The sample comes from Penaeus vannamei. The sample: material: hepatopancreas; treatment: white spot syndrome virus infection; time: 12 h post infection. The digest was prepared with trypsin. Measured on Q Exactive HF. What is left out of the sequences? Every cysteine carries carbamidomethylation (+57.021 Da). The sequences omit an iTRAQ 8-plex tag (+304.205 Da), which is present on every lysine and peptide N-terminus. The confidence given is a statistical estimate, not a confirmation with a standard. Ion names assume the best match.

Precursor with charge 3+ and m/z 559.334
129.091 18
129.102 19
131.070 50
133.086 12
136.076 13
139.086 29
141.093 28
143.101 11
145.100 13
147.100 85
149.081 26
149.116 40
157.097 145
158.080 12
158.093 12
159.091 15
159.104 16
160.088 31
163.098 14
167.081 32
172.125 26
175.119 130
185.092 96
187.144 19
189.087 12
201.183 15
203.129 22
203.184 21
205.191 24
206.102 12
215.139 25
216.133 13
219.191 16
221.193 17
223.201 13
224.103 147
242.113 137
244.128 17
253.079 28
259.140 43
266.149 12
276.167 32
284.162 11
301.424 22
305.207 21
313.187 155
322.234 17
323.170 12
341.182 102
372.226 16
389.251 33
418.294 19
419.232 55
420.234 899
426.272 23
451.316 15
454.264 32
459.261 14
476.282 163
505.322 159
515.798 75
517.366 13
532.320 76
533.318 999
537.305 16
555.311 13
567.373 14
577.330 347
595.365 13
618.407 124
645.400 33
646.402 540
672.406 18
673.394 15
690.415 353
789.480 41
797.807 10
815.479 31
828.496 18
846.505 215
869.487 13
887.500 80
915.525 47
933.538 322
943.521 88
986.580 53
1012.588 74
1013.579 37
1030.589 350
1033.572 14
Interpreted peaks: 129.10 -> internal GV-CO; 157.10 -> internal GV; 158.09 -> y1-NH3; 167.08 -> internal PS-H2O; 175.12 -> y1; 185.09 -> internal PS; 187.14 -> internal LT-CO; 189.09 -> internal TS; 215.14 -> internal LT; 224.10 -> internal PSG-H2O; 242.11 -> internal PSG; 244.13 -> internal SGV; 259.14 -> y2-NH3; 276.17 -> y2; 341.18 -> internal PSGV; 372.23 -> y3-NH3; 389.25 -> y3; 454.26 -> internal PSGVL; 459.26 -> y4-NH3; 476.28 -> y4; 515.80 -> y10^2+; 533.32 -> b2; 555.31 -> internal PSGVLT; 577.33 -> y5; 618.41 -> a3; 646.40 -> b3; 672.41 -> y6-H2O; 673.39 -> y6-NH3; 690.42 -> y6; 789.48 -> y7; 828.50 -> y8-H2O; 846.51 -> y8; 915.53 -> y9-H2O; 933.54 -> y9; 986.58 -> b7; 1030.59 -> y10
Proposed sequence: DLIPSGVLTSLTR, probability 99%
Modifications: only the fixed ones | Elemental formula: C67[13C]7H130N19[15N]O23 | Calculated mass: 1674.9823 Da | Intensity explained: 65% | Bonds covered: 11 of 12 | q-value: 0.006 | Source protein: Serpin 3 (A0A0A0U6U7) | Position in protein: 182-194 | Precursor neutral mass: 1674.980 Da